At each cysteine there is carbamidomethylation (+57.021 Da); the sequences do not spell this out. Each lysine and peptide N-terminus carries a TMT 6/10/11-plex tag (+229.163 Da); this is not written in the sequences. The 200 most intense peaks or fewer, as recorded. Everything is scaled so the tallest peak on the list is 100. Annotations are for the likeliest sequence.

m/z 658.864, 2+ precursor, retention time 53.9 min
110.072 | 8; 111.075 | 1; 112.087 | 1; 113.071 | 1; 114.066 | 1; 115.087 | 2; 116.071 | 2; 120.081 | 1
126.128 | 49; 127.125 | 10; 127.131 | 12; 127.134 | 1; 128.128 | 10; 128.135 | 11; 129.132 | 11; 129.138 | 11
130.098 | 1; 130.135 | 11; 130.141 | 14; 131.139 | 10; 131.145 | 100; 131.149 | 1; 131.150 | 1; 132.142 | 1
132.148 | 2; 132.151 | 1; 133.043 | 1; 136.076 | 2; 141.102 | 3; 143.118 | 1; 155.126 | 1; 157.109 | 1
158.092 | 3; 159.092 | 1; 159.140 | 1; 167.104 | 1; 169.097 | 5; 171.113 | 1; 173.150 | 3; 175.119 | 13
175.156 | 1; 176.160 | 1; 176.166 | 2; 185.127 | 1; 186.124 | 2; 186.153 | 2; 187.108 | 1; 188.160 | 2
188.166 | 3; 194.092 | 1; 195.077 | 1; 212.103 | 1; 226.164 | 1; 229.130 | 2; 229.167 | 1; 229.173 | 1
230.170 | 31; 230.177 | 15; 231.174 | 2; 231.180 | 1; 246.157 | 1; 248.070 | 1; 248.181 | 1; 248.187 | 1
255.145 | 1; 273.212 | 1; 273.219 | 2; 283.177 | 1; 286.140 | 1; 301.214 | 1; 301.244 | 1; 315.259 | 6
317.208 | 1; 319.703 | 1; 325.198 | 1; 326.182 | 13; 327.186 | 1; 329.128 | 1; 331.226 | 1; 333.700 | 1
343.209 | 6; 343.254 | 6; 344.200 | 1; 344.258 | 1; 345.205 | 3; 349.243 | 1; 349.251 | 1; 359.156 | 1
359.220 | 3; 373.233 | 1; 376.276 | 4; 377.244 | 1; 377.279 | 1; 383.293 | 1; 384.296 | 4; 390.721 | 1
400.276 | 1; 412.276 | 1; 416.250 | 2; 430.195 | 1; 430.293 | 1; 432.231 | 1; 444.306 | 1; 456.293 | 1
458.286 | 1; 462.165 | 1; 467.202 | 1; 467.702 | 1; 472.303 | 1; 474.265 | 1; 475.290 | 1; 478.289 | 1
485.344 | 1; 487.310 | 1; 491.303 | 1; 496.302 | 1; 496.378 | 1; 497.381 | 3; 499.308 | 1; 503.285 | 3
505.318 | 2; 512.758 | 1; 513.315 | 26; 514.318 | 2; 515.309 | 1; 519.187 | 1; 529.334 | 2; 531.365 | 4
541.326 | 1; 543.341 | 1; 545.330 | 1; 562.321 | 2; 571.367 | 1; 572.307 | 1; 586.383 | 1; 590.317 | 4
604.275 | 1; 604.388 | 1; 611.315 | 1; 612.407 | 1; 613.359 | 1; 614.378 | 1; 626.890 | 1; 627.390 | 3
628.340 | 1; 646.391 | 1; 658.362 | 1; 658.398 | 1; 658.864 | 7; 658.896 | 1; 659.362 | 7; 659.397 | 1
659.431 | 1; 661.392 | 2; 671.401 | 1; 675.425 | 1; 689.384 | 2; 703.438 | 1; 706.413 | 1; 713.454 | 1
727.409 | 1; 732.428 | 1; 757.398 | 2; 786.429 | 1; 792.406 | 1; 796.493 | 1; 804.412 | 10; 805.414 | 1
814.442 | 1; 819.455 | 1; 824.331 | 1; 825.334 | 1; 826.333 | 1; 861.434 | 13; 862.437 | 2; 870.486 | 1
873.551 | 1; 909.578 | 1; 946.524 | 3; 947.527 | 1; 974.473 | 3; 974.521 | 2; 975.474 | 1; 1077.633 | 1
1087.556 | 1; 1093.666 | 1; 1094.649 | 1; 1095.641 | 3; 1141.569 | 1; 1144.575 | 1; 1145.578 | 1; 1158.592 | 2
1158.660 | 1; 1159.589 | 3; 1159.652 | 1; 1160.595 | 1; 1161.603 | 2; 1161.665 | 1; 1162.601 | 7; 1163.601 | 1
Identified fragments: 112.087 [immonium R-NH3]; 126.128 [reporter ion]; 127.125 [reporter ion]; 127.131 [reporter ion]; 127.134 [reporter ion]; 128.128 [reporter ion]; 128.135 [reporter ion]; 129.132 [reporter ion]; 129.138 [reporter ion]; 130.135 [reporter ion]; 130.141 [reporter ion]; 131.139 [reporter ion]; 131.145 [reporter ion]; 131.149 [reporter ion]; 131.150 [reporter ion]; 133.043 [immonium C(cam)]; 157.109 [y1-H2O]; 158.092 [y1-NH3]; 175.119 [y1]; 229.130 [y2-NH3]; 230.170 [whole tag]; 231.174 [whole tag M+1]; 246.157 [y2]; 286.140 [int(DGI)]; 315.259 [a1]; 325.198 [y3-H2O]; 326.182 [y3-NH3]; 327.186 [y3-NH3 M+1]; 343.209 [y3]; 343.254 [b1]; 344.258 [b1 M+1]; 359.156 [int(SVDG)]; 456.293 [y4]; 462.165 [int(CSVD)]; 475.290 [a2]; 503.285 [b2]; 513.315 [y5]; 514.318 [y5 M+1]; 562.321 [a3]; 572.307 [b3-H2O]; 590.317 [b3]; 611.315 [y6-NH3]; 628.340 [y6]; 658.864 [p++]; 659.362 [p++ M+1]; 661.392 [a4]; 689.384 [b4]; 727.409 [y7]; 804.412 [b5]; 805.414 [b5 M+1]; 814.442 [y8]; 861.434 [b6]; 862.437 [b6 M+1]; 946.524 [a7]; 947.527 [a7 M+1]; 974.473 [y9]; 974.521 [b7]; 975.474 [y9 M+1]
First choice: ICSVDGIPAR
Estimated probability: 99%
Modified residues: only the fixed ones; Explained intensity: 70%; Cleavages seen: 9 of 9; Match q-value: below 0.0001; Source protein: Ras-related protein R-Ras (RRAS, P10301); Protein positions: 69-78; Neutral mass: 1315.713 Da; Residues the ladder does not order: none

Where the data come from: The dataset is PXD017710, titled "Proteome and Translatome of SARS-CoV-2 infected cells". The sample under study is from Homo sapiens. Protein digestion was performed with trypsin. Instrument = Q Exactive HF; fragmentation = HCD.